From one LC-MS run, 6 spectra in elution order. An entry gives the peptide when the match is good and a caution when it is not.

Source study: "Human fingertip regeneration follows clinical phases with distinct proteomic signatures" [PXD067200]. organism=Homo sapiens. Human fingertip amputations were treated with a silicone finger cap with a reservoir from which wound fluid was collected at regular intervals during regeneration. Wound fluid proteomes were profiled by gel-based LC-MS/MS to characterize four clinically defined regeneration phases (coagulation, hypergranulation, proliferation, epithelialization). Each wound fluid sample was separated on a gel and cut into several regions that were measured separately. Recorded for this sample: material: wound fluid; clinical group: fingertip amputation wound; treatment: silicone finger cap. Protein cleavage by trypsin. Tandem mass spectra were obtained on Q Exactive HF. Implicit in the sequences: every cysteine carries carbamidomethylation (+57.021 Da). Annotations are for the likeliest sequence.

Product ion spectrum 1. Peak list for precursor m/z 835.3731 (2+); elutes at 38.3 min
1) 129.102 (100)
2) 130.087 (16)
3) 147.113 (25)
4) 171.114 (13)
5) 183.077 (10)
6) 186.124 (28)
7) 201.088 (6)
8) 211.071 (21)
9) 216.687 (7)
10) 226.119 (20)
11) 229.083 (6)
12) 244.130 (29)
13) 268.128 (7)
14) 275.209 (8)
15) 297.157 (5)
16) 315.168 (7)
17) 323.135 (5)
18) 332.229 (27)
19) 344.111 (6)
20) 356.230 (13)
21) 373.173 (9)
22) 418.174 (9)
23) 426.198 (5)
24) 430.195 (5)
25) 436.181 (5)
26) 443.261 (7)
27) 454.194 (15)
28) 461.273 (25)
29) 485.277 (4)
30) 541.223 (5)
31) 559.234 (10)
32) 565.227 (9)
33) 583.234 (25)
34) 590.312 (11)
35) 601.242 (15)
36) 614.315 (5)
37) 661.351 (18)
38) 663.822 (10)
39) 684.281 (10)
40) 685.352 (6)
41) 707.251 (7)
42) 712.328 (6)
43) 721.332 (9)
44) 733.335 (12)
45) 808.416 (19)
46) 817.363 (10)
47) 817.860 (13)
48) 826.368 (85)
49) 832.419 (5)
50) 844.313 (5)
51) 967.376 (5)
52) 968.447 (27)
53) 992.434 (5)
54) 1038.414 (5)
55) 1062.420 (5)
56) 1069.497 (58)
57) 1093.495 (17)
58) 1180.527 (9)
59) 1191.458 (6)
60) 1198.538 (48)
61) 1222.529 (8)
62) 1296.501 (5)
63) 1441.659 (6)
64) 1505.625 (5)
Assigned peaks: 147.113 (y1+) | 275.209 (y2+) | 332.229 (y3+) | 461.273 (y4+) | 590.312 (y5+) | 661.351 (y6+) | 808.416 (y7+) | 968.447 (y8+) | 1069.497 (y9+) | 1198.538 (y10+) | 663.822 (y11++) | 1441.659 (y12+) | 721.332 (y12++) | 229.083 (b2+) | 344.111 (b3+) | 601.242 (b5+) | 129.102 (y1-H2O+) | 130.087 (y1-NH3+) | 443.261 (y4-H2O+) | 1180.527 (y10-H2O+) | 712.328 (y12-H2O++) | 211.071 (b2-H2O+) | 454.194 (b4-H2O+) | 583.234 (b5-H2O+) | 684.281 (b6-H2O+) | 844.313 (b7-H2O+) | 1062.420 (b9-H2O+) | 1191.458 (b10-H2O+) | 1505.625 (b13-H2O+) | 201.088 (a2+) | 826.368 (parent-H2O++) | 186.124 (int GK) | 244.130 (int DK) | 297.157 (int EGK-H2O) | 315.168 (int EGK) | 373.173 (int DKE)
Leading candidate: [Acetyl]-ADDKETCFAEEGKK, good, 90%

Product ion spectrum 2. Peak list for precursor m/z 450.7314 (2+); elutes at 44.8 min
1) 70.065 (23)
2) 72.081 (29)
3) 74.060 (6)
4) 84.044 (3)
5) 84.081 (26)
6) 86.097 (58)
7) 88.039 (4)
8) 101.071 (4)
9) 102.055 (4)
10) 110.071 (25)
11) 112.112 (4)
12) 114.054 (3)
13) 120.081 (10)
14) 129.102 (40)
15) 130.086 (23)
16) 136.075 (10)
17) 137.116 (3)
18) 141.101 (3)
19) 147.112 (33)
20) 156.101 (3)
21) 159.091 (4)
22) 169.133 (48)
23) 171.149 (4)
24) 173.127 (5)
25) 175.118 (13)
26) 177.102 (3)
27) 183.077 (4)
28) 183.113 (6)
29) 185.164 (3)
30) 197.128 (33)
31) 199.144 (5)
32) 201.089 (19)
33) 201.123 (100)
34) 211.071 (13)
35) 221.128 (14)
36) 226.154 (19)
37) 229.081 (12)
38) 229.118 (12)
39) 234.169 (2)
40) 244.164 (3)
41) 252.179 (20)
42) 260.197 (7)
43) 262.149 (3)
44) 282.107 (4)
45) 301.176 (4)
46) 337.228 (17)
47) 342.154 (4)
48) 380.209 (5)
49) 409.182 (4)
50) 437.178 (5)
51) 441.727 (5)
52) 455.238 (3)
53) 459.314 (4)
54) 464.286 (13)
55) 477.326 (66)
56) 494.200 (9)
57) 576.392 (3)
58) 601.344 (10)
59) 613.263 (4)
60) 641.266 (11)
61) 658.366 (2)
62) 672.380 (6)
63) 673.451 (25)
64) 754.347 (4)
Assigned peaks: 147.112 (y1+) | 260.197 (y2+) | 464.286 (y4+) | 601.344 (y5+) | 301.176 (y5++) | 672.380 (y6+) | 380.209 (y7++) | 229.081 (b2+) | 437.178 (b4+) | 494.200 (b5+) | 641.266 (b6+) | 754.347 (b7+) | 129.102 (y1-H2O+) | 130.086 (y1-NH3+) | 211.071 (b2-H2O+) | 282.107 (b3-H2O+) | 114.054 (a1+) | 201.089 (a2+) | 409.182 (a4+) | 441.727 (parent-H2O++) | 342.154 (int HGF) | 455.238 (int HGFL) | 84.081 (immonium K-NH3) | 86.097 (immonium L/I) | 88.039 (immonium D) | 110.071 (immonium H) | 120.081 (immonium F)
Leading candidate: [Delta:H(2)C(2)]-DSAHGFLK, fair, 80%

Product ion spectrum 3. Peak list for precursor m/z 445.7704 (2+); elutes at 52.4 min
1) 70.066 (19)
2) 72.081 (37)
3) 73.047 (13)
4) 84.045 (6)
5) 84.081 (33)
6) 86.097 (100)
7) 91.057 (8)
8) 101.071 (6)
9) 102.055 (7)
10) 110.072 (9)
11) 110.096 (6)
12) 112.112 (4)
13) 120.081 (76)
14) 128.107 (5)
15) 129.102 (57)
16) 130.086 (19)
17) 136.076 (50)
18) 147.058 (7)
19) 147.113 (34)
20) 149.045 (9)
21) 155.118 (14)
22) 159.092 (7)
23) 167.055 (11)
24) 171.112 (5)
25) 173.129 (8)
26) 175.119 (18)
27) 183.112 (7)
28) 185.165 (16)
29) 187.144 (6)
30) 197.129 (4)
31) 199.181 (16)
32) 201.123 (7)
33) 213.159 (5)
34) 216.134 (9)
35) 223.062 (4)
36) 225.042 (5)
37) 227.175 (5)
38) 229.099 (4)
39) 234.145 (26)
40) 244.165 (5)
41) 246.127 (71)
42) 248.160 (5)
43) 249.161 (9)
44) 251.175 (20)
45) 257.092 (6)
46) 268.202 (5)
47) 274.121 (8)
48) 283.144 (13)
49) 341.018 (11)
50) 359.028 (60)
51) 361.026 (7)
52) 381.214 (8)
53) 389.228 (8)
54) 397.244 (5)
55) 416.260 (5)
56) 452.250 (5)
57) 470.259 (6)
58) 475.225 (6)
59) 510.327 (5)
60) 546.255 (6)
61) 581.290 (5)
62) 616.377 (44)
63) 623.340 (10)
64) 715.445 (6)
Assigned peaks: 147.113 (y1+) | 234.145 (y2+) | 381.214 (y3+) | 623.340 (y5+) | 268.202 (b2+) | 397.244 (b3+) | 510.327 (b4+) | 129.102 (y1-H2O+) | 130.086 (y1-NH3+) | 216.134 (y2-H2O+) | 251.175 (b2-NH3+) | 112.112 (a1+) | 84.045 (immonium E-H2O) | 84.081 (immonium K-NH3) | 86.097 (immonium L/I) | 102.055 (immonium E) | 120.081 (immonium F)
Leading candidate: [Delta:H(2)C(2)]-IKELFSK, good, 85%

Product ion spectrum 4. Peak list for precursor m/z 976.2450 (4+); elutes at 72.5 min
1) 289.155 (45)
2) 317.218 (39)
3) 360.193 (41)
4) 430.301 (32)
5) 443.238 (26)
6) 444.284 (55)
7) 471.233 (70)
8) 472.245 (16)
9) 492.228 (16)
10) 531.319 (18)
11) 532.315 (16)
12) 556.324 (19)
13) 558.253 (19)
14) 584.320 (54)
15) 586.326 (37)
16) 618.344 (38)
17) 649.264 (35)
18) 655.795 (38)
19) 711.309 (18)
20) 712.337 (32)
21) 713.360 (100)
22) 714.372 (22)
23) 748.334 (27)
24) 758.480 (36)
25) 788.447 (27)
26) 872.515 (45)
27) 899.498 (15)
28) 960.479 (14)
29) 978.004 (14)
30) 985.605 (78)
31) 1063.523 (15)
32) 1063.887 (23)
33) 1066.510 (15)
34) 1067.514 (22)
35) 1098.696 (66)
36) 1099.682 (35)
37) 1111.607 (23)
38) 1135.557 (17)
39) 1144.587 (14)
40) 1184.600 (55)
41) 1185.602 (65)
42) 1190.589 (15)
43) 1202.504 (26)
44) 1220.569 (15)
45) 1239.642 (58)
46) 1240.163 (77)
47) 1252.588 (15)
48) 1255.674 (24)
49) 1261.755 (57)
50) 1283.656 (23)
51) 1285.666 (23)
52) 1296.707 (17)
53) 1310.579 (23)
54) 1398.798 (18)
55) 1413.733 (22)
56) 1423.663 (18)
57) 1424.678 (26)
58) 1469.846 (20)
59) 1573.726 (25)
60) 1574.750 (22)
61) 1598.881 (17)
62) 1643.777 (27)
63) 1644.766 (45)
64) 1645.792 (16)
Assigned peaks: 317.218 (y3+) | 430.301 (y4+) | 758.480 (y8+) | 872.515 (y9+) | 985.605 (y10+) | 1098.696 (y11+) | 1261.755 (y12+) | 1398.798 (y13+) | 1469.846 (y14+) | 1239.642 (y23++) | 1063.523 (y29+++) | 471.233 (b4+) | 584.320 (b5+) | 713.360 (b6+) | 1310.579 (b11+) | 655.795 (b11++) | 1423.663 (b12+) | 712.337 (b12++) | 1067.514 (b28+++) | 443.238 (a4+) | 556.324 (a5+) | 711.309 (int PM[Oxidation]SHEL) | 1424.678 (b12+ isotope)
Leading candidate: SFVHLEPM[Oxidation]SHELPCGHTQTVQAHYILNGGTLLGLK via the M+1 peak, good, 85%

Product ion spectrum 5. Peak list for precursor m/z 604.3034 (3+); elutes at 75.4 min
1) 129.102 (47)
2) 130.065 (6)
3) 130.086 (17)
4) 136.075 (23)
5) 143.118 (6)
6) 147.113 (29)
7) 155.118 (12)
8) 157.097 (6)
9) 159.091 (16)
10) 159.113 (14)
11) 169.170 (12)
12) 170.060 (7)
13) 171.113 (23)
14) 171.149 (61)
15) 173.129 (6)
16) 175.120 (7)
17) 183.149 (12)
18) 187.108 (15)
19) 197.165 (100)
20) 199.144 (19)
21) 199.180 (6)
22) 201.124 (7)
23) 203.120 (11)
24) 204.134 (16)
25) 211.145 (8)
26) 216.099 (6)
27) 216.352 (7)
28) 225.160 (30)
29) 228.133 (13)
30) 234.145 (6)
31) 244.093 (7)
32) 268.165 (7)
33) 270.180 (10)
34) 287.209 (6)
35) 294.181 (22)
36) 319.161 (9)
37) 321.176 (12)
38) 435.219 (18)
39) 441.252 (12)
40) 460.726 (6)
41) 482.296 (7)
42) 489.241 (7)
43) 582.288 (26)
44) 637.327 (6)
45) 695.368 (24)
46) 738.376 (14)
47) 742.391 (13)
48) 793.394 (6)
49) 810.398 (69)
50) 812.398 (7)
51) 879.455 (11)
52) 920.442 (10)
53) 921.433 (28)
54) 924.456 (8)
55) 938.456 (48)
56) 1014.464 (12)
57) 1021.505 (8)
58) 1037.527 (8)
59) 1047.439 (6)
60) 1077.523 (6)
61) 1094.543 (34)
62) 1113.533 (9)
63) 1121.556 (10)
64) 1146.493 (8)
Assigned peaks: 147.113 (y1+) | 294.181 (y2+) | 441.252 (y3+) | 742.391 (y6+) | 879.455 (y7+) | 1121.556 (y9+) | 225.160 (b2+) | 129.102 (y1-H2O+) | 130.086 (y1-NH3+) | 197.165 (a2+) | 136.075 (immonium Y)
Leading candidate: [Delta:H(2)C(2)]-VVSTNYNQHAMVFFK, fair, 75%

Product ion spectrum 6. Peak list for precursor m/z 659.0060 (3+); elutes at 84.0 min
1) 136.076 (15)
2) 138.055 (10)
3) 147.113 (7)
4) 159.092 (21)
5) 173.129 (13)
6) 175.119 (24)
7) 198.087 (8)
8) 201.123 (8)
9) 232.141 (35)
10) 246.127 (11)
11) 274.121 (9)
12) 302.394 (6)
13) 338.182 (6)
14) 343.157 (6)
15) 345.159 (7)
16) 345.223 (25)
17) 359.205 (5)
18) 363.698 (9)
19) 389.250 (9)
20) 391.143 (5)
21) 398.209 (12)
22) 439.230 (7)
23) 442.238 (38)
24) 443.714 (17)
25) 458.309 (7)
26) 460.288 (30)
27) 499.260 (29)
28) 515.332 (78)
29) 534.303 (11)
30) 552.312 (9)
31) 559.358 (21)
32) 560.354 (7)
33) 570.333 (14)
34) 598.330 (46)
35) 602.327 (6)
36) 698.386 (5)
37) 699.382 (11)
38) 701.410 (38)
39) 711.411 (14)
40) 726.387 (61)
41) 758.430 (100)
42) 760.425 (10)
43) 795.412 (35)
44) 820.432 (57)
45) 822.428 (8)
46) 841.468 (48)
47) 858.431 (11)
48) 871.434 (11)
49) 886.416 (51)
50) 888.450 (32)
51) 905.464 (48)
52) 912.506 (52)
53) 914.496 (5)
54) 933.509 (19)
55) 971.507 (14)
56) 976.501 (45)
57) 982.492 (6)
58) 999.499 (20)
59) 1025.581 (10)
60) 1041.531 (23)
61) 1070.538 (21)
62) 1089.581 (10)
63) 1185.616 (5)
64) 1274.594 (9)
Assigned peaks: 175.119 (y1+) | 232.141 (y2+) | 345.223 (y3+) | 458.309 (y4+) | 515.332 (y5+) | 701.410 (y6+) | 758.430 (y7+) | 905.464 (y8+) | 976.501 (y9+) | 1089.581 (y10+) | 442.238 (b4+) | 499.260 (b5+) | 598.330 (b6+) | 726.387 (b7+) | 363.698 (b7++) | 886.416 (b8+) | 443.714 (b8++) | 999.499 (b9+) | 1070.538 (b10+) | 1274.594 (b12+) | 841.468 (y8-CH4SO+) | 912.506 (y9-CH4SO+) | 1025.581 (y10-CH4SO+) | 1185.616 (y11-CH4SO+) | 570.333 (a6+) | 971.507 (a9+) | 246.127 (int CL-CO) | 274.121 (int CL) | 345.159 (int CLA) | 391.143 (int M[Oxidation]GW) | 159.092 (immonium W)
Leading candidate: RLGN[Deamidated]GVQCLAM[Oxidation]GWGLLGR, good, 90%